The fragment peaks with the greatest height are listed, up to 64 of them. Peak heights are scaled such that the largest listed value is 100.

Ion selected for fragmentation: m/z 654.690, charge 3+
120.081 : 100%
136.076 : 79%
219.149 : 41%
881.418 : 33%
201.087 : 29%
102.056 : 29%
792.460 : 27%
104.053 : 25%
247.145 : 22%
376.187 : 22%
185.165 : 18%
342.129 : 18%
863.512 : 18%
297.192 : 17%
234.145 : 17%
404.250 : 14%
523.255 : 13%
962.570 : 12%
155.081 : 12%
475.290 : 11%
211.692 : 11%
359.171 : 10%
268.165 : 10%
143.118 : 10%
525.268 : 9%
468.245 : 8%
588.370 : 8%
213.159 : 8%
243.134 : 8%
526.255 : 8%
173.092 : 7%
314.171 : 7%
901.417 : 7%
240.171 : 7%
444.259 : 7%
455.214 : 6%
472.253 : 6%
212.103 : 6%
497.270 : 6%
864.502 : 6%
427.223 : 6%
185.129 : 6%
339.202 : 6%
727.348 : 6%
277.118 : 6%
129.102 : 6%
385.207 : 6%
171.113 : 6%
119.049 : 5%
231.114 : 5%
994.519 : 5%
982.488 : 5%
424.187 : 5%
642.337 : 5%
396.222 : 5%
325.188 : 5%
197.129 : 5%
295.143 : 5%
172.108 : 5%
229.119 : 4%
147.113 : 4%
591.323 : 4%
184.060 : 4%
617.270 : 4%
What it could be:
1. LVN[+0.9840]SVGAGDSVVAGFLAGISK - tentative, 60%
Precursor neutral mass: 1961.048 Da
Fragment ions: 120.081 [immonium F]; 129.102 [y1-H2O]; 147.113 [y1]; 185.165 [a2]; 213.159 [b2]; 234.145 [y2]; 404.250 [y4]; 475.290 [y5]; 588.370 [y6]; 642.337 [b7]; 792.460 [y8]; 901.417 [b10]; 962.570 [y10]; 982.488 [b11-H2O]

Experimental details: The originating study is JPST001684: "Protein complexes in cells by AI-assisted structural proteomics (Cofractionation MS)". The specimen is from Bacillus subtilis subsp. subtilis str. 168. The sample: strain: 168. Protease used: trypsin. MS used: Q Exactive.